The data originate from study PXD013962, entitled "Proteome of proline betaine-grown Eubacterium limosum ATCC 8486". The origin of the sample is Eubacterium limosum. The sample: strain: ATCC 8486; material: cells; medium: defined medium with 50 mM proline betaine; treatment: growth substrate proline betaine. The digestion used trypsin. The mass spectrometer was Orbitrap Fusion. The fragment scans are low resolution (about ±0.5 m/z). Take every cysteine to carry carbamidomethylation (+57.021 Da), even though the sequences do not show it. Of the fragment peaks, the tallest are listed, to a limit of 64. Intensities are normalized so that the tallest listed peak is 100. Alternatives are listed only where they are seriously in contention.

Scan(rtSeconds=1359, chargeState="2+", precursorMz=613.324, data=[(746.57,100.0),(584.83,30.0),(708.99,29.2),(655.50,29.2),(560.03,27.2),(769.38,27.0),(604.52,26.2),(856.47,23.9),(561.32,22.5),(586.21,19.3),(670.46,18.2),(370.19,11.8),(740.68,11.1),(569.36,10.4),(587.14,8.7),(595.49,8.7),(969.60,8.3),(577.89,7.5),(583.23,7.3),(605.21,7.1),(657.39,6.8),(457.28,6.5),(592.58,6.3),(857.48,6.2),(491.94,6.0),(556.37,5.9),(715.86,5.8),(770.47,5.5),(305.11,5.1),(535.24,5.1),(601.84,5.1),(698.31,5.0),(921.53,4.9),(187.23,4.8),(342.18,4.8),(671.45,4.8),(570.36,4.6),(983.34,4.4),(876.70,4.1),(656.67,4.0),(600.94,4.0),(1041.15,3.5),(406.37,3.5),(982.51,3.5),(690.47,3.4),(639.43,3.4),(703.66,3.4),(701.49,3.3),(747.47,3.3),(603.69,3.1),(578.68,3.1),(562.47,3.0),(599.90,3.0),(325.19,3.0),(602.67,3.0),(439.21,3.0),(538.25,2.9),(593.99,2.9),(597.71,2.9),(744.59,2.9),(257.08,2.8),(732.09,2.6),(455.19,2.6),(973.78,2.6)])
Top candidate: GGAALSVTYTTGK
Confidence: 0.99
Elemental formula: C53H88N14O19 | Monoisotopic mass: 1224.6350 Da | Bond coverage: 8 of 12 | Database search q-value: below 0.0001 | Protein's organism: Eubacterium limosum | Precursor neutral mass: 1224.633 Da | Residues whose order the peaks leave open: G2-A4, T11-K13
Explained peaks: 187.23 (y_2-NH3), 257.08 (b_4), 305.11 (y_3), 342.18 (a_5), 370.19 (b_5), 406.37 (y_4), 439.21 (b_6-H2O), 457.28 (b_6), 538.25 (b_7-H2O), 556.37 (b_7), 569.36 (y_5), 570.36 (y_5 iso1), 584.83 (y_12 2+), 604.52 (precursor-H2O 2+), 639.43 (b_8-H2O), 657.39 (b_8), 670.46 (y_6), 671.45 (y_6 iso1), 769.38 (y_7), 770.47 (y_7 iso1), 856.47 (y_8), 857.48 (y_8 iso1), 921.53 (b_10), 969.60 (y_9)